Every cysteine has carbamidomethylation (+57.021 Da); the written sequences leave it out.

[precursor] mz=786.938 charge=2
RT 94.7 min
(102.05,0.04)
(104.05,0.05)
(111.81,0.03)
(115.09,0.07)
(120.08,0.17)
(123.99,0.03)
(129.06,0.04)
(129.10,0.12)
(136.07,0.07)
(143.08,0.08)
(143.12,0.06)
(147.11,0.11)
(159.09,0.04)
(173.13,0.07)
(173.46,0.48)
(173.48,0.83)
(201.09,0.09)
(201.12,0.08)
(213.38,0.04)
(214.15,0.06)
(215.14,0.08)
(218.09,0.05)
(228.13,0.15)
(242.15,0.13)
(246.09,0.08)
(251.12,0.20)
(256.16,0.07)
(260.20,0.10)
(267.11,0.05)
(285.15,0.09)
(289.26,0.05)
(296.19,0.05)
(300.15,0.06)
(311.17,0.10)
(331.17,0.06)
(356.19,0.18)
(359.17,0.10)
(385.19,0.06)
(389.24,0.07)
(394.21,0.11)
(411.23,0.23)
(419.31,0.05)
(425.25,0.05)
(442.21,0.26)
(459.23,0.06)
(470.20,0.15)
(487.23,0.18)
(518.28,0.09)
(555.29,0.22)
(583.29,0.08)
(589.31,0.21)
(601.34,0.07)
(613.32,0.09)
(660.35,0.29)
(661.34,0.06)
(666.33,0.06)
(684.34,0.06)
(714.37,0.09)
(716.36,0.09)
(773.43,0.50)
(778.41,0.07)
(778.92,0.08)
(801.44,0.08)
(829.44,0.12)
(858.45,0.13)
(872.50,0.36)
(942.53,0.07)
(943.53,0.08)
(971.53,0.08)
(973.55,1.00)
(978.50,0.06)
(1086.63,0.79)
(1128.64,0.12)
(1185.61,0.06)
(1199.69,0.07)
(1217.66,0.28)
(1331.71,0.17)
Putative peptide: AGLNMLTVLAAEELK (99%)
PTMs: none; Backbone bonds with an ion: 13 of 14; Measured neutral mass: 1571.861 Da; Order not fixed by the main ion series: A1-G2
Assigned peaks: imm(E) 102.05, imm(M) 104.05, int(AA-CO) 115.09, b_2 129.06, y_1-H2O 129.10, int(AA) 143.08, y_1 147.11, int(TV-CO) 173.13, int(AE) 201.09, int(TV) 201.12, a_3 214.15, int(LT) 215.14, int(NM-CO) 218.09, int(LN) 228.13, b_3 242.15, int(NM) 246.09, int(LAA) 256.16, y_2 260.20, int(GLN) 285.15, b_4 356.19, int(LNM) 359.17, y_3 389.24, a_5 459.23, b_5-NH3 470.20, b_5 487.23, y_4 518.28, b_6-NH3 583.29, y_5 589.31, y_6 660.35, b_7-NH3 684.34, y_7 773.43, precursor-NH3 2+ 778.41, y_8 872.50, y_9 973.55, y_10 1086.63, y_11 1217.66, y_12 1331.71

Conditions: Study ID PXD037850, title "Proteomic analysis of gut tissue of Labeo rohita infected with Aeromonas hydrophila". In terms of species, the sample is from Labeo rohita. Recorded for this sample: material: intestine tissue; treatment: vehicle (PBS injection); time: 48 hours post infection. The enzyme used for digestion was trypsin. Mass spectrometer Orbitrap Fusion, fragmentation HCD.